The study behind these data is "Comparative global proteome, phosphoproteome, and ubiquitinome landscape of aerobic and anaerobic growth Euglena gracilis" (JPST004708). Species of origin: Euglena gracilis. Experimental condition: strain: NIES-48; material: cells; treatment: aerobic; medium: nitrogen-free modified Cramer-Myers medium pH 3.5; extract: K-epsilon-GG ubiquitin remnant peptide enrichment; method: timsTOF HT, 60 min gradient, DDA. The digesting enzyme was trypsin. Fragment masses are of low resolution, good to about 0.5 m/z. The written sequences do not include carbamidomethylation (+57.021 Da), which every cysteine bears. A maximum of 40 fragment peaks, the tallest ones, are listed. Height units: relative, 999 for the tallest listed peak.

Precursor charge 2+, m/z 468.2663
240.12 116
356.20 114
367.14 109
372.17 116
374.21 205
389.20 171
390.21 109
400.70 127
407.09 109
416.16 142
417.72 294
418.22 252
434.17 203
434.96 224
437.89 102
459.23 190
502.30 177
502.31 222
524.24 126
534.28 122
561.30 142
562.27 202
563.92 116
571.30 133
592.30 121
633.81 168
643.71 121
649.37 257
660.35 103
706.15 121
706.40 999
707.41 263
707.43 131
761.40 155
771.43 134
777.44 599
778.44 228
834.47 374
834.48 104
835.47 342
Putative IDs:
- TGAGFKAGVK - almost certain, 99%
Modified residues: none; Monoisotopic mass: 934.5236 Da; Intensity explained: 59%; Cleavages seen: 6 of 9
Labelled peaks:
mz,ion
374.21,y(4)
502.31,y(5)
649.37,y(6)
706.40,y(7)
777.44,y(8)
389.20,y(8)^2
834.47,y(9)
417.72,y(9)^2
434.17,b(5)
562.27,b(6)
356.20,y(4)-H2O
416.16,b(5)-H2O
771.43,b(9)-H2O
534.28,a(6)
459.23,prec-H2O^2
707.41,y(7) M+1
778.44,y(8) M+1